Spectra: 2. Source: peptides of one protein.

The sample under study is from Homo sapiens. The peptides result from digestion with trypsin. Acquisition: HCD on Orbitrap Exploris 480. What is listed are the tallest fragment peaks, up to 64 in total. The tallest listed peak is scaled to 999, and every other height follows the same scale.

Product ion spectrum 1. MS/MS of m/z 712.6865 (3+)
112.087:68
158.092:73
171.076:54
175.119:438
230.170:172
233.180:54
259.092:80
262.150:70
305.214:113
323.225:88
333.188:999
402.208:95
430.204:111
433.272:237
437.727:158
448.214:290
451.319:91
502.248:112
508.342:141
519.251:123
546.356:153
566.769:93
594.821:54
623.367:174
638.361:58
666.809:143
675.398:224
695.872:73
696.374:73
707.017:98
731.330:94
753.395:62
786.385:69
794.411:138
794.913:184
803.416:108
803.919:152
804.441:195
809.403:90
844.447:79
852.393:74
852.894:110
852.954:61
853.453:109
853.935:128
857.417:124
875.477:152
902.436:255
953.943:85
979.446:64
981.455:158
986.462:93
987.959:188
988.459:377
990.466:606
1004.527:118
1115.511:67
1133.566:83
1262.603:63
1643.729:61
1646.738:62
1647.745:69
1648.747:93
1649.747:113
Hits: {"(+304.21)-QLEEAEEEAQRAN(+0.98)ASR": "secure"}
Ions assigned: 175.119 = y1, 262.150 = y2, 333.188 = y3, 448.214 = y4, 519.251 = y5, 803.416 = y7, 402.208 = y7^2, 437.727 = y8^2, 502.248 = y9^2, 566.769 = y10^2, 666.809 = y12^2, 731.330 = y13^2, 852.393 = y15^2, 433.272 = b1, 546.356 = b2, 675.398 = b3, 804.441 = b4, 875.477 = b5, 1004.527 = b6, 1133.566 = b7, 1262.603 = b8, 809.403 = b11^2, 902.436 = b13^2, 158.092 = y1-NH3, 430.204 = y4-H2O, 786.385 = y7-NH3, 857.417 = y8-NH3, 986.462 = y9-NH3, 1115.511 = y10-NH3, 707.017 = precursor-NH3^3, 259.092 = EE internal, 112.087 = immonium R-NH3, 305.214 = intact tag, 852.894 = y15^2 M+1

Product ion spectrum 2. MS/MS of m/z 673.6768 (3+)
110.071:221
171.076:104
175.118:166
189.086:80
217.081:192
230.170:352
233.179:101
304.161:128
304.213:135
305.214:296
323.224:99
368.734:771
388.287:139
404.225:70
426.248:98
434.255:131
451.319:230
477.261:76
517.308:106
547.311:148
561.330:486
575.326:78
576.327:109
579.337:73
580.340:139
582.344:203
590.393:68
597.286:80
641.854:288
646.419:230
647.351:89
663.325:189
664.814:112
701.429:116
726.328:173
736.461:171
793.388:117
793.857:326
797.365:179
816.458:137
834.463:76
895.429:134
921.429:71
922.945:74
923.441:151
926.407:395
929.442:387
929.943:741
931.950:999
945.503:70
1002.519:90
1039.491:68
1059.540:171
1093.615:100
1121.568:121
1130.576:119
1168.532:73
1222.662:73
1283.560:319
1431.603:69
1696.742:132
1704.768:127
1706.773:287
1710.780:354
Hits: {"(+304.21)-EM(+31.99)EAELEDERK(+304.21)": "probable"}
Ions assigned: 451.319 = y1, 304.213 = y2^2, 736.461 = y3, 368.734 = y3^2, 426.248 = y4^2, 1093.615 = y6, 547.311 = y6^2, 1222.662 = y7, 647.351 = y8^2, 793.388 = y10^2, 434.255 = b1, 597.286 = b2, 726.328 = b3, 797.365 = b4, 926.407 = b5, 1039.491 = b6, 1168.532 = b7, 1283.560 = b8, 590.393 = y2-NH3, 834.463 = y4-NH3, 305.214 = intact tag

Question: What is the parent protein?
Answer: Myosin-9 (MYH9, P35579).